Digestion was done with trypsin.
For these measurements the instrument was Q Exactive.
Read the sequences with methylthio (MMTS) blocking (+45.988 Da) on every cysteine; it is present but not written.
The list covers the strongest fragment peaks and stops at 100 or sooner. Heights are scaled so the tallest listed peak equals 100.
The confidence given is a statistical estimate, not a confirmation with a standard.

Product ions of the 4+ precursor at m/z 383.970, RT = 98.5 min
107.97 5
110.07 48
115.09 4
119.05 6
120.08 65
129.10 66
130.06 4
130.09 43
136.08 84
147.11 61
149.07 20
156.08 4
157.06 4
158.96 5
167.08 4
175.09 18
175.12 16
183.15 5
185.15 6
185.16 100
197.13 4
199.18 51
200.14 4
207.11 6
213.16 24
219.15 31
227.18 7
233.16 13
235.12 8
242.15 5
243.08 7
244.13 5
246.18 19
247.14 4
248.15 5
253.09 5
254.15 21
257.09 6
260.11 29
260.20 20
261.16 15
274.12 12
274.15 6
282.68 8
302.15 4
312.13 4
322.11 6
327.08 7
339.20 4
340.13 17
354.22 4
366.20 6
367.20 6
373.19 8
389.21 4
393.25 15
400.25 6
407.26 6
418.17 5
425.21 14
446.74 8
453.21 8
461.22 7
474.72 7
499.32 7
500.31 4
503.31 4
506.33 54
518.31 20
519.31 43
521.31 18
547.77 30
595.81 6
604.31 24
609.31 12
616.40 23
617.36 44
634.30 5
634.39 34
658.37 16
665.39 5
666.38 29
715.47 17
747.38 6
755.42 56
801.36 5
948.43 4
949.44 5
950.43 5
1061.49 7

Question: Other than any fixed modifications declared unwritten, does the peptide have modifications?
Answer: No, there is none to report.

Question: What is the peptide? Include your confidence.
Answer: ILVLSDHPHNFLK
Reliability: 99%
Alternative assignments: none in contention

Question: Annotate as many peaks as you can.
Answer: 129.10 y1-H2O, 120.08 Imm-F, 147.11 y1, 755.42 y6, 199.18 a2, 110.07 Imm-H, 130.09 y1-NH3, 547.77 y9^2+, 604.31 y10^2+, 260.20 y2, 521.31 y4, 340.13 internal SDH, 658.37 y5, 261.16 y4^2+, 609.31 internal PHNFL, 446.74 y7^2+, 453.21 internal LSDH, 227.18 b2, 322.11 internal SDH-H2O, 407.26 y3

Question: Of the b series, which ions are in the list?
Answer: b2.

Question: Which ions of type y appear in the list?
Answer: y1, y2, y3, y4, y5, y6, y7, y9 and y10.

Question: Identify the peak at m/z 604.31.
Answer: m/z 604.31, ion y10^2+, the last 10 residues (LSDHPHNFLK), charge 2+.

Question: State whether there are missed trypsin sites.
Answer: The peptide contains none.